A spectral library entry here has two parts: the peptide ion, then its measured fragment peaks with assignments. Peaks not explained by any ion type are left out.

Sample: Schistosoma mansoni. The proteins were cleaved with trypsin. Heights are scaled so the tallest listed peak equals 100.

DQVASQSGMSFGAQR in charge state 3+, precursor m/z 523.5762
120.081 42.8 Imm-F
129.066 8.0 internal GA
143.118 4.8 internal VA-CO
158.092 2.5 y1-NH3
171.113 2.8 internal VA
175.119 25.0 y1
216.098 9.7 a2
226.082 9.3 b2-H2O
227.066 11.9 b2-NH3
244.093 53.8 b2
258.145 2.4 internal VAS
286.152 8.0 y2-NH3
303.178 5.1 y2
343.161 18.3 b3
374.215 7.7 y3
414.202 4.5 b4
431.236 86.6 y4
501.231 2.6 b5
578.304 56.2 y5
647.328 2.5 y6-H2O
665.336 100.0 y6
755.338 2.7 b8-H2O
773.347 3.0 b8
796.373 21.4 y7
853.400 28.5 y8
922.420 4.7 y9-H2O
940.428 27.1 y9
Confidence in the match: confident

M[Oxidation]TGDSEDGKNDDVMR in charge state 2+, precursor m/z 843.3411
175.119 43.6 y1
249.091 24.1 b2
405.229 53.3 y3
421.139 10.9 b4
520.255 27.2 y4
635.285 19.2 y5
749.325 45.8 y6
934.442 100.0 y8
1049.467 85.9 y9
1265.537 31.5 y11
Confidence in the match: confident

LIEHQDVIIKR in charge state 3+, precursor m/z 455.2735
101.072 3.0 Imm-Q
102.055 3.7 Imm-E
110.072 100.0 Imm-H
158.093 3.6 y1-NH3
175.119 53.3 y1
199.181 65.4 a2
227.175 11.1 b2
249.098 35.2 internal EH-H2O
266.125 8.6 internal HQ
267.109 29.9 internal EH
286.187 5.2 y2-NH3
303.214 20.5 y2
377.157 5.4 internal EHQ-H2O
380.194 6.4 internal IEH
381.152 8.1 internal HQD
395.168 6.3 internal EHQ
416.298 65.1 y3
510.194 10.1 internal EHQD
529.382 61.0 y4
628.451 38.4 y5
736.365 31.3 b6
743.477 56.4 y6
807.434 2.9 a7
835.432 14.4 b7
853.527 4.7 y7-H2O
854.513 18.1 y7-NH3
871.536 95.9 y7
1008.595 31.4 y8
1119.631 10.1 y9-H2O
1250.727 6.4 y10
Confidence in the match: confident

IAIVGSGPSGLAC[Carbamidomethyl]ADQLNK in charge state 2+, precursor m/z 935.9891
129.101 8.8 y1-H2O
147.113 4.3 y1
157.134 17.8 a2
185.129 68.1 b2
185.165 11.9 internal IV-CO
213.159 6.5 internal IV
242.150 6.6 internal QL
244.130 5.0 y2-NH3
261.156 16.5 y2
270.181 6.3 internal IVG
284.196 5.6 internal AIV
298.212 61.6 b3
329.182 8.5 internal SGLA
341.219 12.6 internal AIVG
369.286 7.0 a4
374.239 8.1 y3
397.282 4.1 b4
475.161 3.8 internal C[Carbamidomethyl]ADQ
485.271 13.0 y4-NH3
502.298 19.4 y4
617.325 18.4 y5
688.363 20.1 y6
848.392 49.0 y7
919.430 62.7 y8
1032.514 18.5 y9
1089.535 36.5 y10
1176.574 10.4 y11
1255.599 5.6 y12-H2O
1273.621 73.8 y12
1330.639 67.7 y13
1417.674 33.8 y14
1456.684 7.1 y15-H2O
1457.673 8.5 y15-NH3
1474.694 100.0 y15
1573.760 25.5 y16
Confidence in the match: confident